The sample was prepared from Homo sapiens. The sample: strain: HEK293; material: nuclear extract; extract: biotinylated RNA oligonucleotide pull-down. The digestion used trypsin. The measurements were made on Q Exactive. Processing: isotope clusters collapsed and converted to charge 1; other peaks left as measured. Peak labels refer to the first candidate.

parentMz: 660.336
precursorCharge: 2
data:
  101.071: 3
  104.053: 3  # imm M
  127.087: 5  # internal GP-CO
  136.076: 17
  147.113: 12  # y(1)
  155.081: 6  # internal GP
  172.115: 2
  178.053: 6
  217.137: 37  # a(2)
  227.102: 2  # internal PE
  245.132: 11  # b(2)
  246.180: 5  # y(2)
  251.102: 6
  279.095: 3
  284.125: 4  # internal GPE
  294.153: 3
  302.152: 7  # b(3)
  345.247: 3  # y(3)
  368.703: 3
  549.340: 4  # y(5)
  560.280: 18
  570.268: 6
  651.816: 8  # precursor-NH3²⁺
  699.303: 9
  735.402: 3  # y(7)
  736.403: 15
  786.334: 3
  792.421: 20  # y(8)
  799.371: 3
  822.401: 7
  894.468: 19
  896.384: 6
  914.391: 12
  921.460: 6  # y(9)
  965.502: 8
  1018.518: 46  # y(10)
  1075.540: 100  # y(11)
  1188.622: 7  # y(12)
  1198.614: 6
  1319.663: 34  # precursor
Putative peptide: MLGPEGGEGFVVK
Confidence in the match: very strong, 99%
Alternatives: none in contention
Molecular formula: C59H94N14O18S
Intensity explained: 68%
Bonds covered: 10 of 12
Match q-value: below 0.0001
Organism: Homo sapiens
Precursor neutral mass: 1318.657 Da
Order taken from the database: G7-E8, G9-F10